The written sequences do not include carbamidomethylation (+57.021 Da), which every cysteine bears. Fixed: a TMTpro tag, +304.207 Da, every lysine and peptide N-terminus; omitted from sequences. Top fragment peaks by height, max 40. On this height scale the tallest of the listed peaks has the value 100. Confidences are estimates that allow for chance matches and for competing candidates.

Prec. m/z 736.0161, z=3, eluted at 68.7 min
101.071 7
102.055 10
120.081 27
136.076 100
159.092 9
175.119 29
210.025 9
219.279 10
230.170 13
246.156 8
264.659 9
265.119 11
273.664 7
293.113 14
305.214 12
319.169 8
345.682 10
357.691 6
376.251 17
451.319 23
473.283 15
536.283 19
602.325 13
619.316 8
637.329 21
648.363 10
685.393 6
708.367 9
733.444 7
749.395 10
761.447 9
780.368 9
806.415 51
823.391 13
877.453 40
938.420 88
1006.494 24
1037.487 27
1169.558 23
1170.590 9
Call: ACTADDVYEAGFEQVAR, 0.99
Modified residues: only the fixed ones
Formula: C88[13C]7H145N23[15N]2O33S
Calculated monoisotopic mass: 2205.0333 Da
Share of listed intensity explained: 79%
Bonds covered: 15 of 16
Precursor neutral mass: 2205.026 Da
Annotation:
175.12,y1
246.16,y2
473.28,y4
602.33,y5
749.40,y6
806.42,y7
877.45,y8
1006.49,y9
1169.56,y10
376.25,b1
536.28,b2
637.33,b3
708.37,b4
823.39,b5
938.42,b6
1037.49,b7
619.32,b3-H2O
265.12,int. YE-CO
293.11,int. YE
101.07,immonium Q
102.06,immonium E
120.08,immonium F
136.08,immonium Y
305.21,tag ion

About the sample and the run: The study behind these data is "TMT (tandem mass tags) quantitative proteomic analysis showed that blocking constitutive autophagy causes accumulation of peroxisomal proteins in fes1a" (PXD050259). Organism of origin: Arabidopsis thaliana. Experimental condition: material: seedlings; medium: MS solid medium. Enzymatic digestion was performed using trypsin. Data were collected with HCD fragmentation on Q Exactive HF.